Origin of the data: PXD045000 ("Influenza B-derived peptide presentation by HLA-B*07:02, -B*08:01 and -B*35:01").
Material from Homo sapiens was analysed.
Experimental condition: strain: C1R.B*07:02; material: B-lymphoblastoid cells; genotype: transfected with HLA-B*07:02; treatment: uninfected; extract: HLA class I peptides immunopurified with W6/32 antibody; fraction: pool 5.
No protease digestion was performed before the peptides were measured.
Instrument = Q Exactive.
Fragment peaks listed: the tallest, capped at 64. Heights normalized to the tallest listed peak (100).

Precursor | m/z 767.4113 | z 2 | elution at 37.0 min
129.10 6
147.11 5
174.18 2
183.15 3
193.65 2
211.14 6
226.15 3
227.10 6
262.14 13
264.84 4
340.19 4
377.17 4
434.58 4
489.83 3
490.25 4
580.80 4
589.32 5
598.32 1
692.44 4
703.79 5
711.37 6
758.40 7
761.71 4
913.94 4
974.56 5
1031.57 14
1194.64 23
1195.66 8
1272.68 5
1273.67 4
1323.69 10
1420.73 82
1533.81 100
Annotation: 129.10 (y1-H2O) | 147.11 (y1) | 183.15 (a2) | 211.14 (b2) | 227.10 (internal-PE) | 262.14 (y2) | 340.19 (b3) | 377.17 (y3) | 490.25 (y4) | 589.32 (y5) | 758.40 (parent-H2O++) | 974.56 (y9) | 1031.57 (y10) | 1194.64 (y11) | 1272.68 (b12) | 1323.69 (y12) | 1420.73 (y13) | 1533.81 (parent)
Candidates: {"LPEYGGTKVVLDDK": "confident, 99%"}
Elemental formula: C69H112N16O23; Precursor mass error: -0.4 ppm; Cleavages seen: 10 of 13; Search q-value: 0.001; Protein's organism: Homo sapiens; Order not fixed by the main ion series: G6-V9